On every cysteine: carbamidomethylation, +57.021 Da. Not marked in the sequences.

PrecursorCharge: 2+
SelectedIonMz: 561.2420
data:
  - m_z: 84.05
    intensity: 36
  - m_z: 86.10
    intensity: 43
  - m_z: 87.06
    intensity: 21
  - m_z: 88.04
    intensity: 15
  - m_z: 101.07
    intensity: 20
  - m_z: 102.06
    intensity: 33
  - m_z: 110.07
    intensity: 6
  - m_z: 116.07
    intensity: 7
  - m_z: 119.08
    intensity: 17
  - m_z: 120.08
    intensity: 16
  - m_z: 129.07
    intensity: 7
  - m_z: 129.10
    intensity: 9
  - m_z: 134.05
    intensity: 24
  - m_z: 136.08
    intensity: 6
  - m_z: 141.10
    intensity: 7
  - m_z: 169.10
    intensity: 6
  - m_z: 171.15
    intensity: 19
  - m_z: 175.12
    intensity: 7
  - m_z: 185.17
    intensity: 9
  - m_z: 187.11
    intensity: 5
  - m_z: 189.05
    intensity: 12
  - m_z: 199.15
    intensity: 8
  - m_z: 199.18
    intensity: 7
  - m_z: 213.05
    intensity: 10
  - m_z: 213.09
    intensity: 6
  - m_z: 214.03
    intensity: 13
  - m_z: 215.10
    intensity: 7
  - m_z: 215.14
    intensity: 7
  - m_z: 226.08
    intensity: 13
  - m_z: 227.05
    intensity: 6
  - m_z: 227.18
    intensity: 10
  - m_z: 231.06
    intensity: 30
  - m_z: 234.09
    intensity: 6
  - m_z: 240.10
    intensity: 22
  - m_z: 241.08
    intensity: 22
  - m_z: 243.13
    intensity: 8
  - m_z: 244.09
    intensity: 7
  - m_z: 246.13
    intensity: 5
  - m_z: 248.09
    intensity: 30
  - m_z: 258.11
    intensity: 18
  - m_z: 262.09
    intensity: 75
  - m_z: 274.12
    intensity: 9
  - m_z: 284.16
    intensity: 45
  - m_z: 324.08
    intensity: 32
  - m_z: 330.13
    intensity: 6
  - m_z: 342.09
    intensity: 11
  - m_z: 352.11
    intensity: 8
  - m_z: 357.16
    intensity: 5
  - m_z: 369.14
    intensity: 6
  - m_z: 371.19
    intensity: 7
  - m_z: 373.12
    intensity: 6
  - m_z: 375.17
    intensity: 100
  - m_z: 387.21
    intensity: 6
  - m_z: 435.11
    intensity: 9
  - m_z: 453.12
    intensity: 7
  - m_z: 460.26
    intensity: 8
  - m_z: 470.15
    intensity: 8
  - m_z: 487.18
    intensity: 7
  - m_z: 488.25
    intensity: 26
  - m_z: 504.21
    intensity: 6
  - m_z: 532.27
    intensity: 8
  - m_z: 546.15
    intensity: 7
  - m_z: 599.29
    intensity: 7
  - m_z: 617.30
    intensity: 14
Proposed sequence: TCLLEQEND
Estimated confidence: 99%
Modified residues: only the fixed ones; Formula: C44H72N12O20S; Precursor mass error: -1.1 ppm; Cleavages seen: 6 of 8; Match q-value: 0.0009; Source protein: Biotin carboxylase (SMACR_09567, A0A8S8ZG96); Specificity: one end was not made by the enzyme; Residues the ladder does not order: T1-C2, Q6-E7
Annotation:
  134.05 y1+
  248.09 y2+
  262.09 b2+
  375.17 b3+
  488.25 b4+
  617.30 b5+
  231.06 y2-NH3+
  487.18 y4-H2O+
  357.16 b3-H2O+
  599.29 b5-H2O+
  234.09 a2+
  460.26 a4+
  371.19 internal LEQ
  387.21 internal CLL
  84.05 immonium E-H2O
  86.10 immonium L/I
  87.06 immonium N
  88.04 immonium D
  101.07 immonium Q
  102.06 immonium E

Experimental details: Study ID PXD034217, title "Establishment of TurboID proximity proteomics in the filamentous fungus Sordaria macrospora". Organism of origin: Sordaria macrospora. Recorded for this sample: material: mycelium; medium: Sordaria Westergaard's medium with 50 nM biotin and 40 mg/L arginine; time: 4 days growth; treatment: biotin boost 10 µM, 30 min; extract: biotin affinity purification (Strep-Tactin). Proteins were subjected to digestion with trypsin. The data come from Q Exactive HF. Note that fragments of known charge are reported as if singly charged.